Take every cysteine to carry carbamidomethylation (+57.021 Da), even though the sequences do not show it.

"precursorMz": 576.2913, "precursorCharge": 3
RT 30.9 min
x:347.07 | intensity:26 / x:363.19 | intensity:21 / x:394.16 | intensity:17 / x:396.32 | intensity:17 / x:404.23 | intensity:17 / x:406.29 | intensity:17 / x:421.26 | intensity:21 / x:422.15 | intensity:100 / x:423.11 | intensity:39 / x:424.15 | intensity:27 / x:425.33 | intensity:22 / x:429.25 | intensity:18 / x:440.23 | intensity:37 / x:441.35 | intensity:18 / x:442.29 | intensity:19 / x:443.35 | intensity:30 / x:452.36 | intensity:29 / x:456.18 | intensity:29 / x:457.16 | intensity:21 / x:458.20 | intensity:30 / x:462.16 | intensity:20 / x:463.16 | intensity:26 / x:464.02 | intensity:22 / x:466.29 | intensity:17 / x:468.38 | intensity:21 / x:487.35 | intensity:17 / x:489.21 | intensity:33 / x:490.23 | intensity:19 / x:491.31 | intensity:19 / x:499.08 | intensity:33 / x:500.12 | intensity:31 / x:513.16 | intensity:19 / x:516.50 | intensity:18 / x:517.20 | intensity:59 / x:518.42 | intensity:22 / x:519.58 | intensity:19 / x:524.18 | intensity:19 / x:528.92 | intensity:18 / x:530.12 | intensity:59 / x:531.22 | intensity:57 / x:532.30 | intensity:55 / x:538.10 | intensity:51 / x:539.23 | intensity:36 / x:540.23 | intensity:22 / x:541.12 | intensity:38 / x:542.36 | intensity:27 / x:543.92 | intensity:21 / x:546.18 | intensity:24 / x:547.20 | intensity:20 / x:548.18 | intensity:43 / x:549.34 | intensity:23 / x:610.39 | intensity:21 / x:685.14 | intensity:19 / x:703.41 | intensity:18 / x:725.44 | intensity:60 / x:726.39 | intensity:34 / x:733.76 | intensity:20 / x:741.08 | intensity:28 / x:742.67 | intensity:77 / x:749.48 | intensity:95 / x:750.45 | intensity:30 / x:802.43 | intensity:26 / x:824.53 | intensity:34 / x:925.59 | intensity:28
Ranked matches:
1. DKTDDQVTVDAAHAIK - 99%
Elemental formula: C72H119N21O28 | Mass error: -0.7 ppm
Labelled peaks: 442.29 is b4-H2O | 452.36 is b8++ | 468.38 is y4 | 513.16 is y10++ | 538.10 is y15+++ | 610.39 is y6 | 703.41 is b6 | 725.44 is y7 | 726.39 is y7 isotope | 742.67 is y14++ | 802.43 is b7 | 824.53 is y8 | 925.59 is y9

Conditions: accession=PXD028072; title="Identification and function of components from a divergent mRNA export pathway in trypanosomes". The biological material was derived from Trypanosoma cruzi Dm28c. Recorded for this sample: strain: Dm28c; genotype: wild type. The protease used was trypsin. Note that the instrument was LTQ Orbitrap XL ETD. Fragment masses are of low resolution, good to about 0.5 m/z.